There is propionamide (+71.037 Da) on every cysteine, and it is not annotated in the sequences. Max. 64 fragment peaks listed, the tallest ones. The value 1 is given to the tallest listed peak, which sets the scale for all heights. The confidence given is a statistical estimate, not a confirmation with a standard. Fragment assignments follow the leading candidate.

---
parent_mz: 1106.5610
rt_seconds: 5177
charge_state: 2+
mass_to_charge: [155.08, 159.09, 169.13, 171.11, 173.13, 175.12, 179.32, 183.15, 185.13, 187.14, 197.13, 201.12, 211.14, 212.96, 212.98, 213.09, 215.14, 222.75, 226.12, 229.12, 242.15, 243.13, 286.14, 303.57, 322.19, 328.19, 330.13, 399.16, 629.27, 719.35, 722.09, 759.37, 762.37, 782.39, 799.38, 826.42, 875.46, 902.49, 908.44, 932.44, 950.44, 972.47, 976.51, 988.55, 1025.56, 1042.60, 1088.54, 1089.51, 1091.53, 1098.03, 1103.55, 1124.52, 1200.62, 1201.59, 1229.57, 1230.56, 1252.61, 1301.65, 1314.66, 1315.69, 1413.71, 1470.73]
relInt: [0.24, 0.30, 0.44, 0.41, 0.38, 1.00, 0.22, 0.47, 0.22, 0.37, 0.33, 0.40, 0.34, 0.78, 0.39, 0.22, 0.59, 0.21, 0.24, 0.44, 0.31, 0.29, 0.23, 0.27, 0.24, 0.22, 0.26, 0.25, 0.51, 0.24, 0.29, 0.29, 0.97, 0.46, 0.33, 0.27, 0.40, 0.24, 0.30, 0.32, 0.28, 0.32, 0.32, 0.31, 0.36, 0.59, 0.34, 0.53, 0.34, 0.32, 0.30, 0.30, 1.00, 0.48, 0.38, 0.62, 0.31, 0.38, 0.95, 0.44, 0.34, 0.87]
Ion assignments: 175.12 = y1; 762.37 = y6; 875.46 = y7; 988.55 = y8; 1200.62 = y10; 1314.66 = y11; 1413.71 = y12; 330.13 = b3; 629.27 = b6; 799.38 = b8; 1091.53 = b11-H2O; 1098.03 = parent-NH3++; 242.15 = internal-ALG; 328.19 = internal-DVL
Top candidate: N[+0.9840]DVLDALGVNPDLLPEDFVR
Match probability: 90%
Elemental formula: C98H154N24O34 | Monoisotopic mass: 2211.1059 Da | Error: +0.7 ppm | Explained intensity: 29% | Bonds covered: 9 of 19 | Protein: SUMO-activating enzyme subunit 1 (SAE1, A2VE14) | Protein's organism: Bos taurus | Residues whose order the peaks leave open: N1-V3, L4-A6, L7-G8, P11-D12, P15-V19

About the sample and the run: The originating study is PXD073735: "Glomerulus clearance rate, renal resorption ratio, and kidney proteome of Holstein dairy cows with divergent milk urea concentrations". The sample analysed here came from Bos taurus. Conditions of this sample: strain: German Holstein; material: kidney cortex and medulla; medium: total mixed ration, 15% crude protein. Cleaved with trypsin. The mass spectrometer was Q Exactive HF.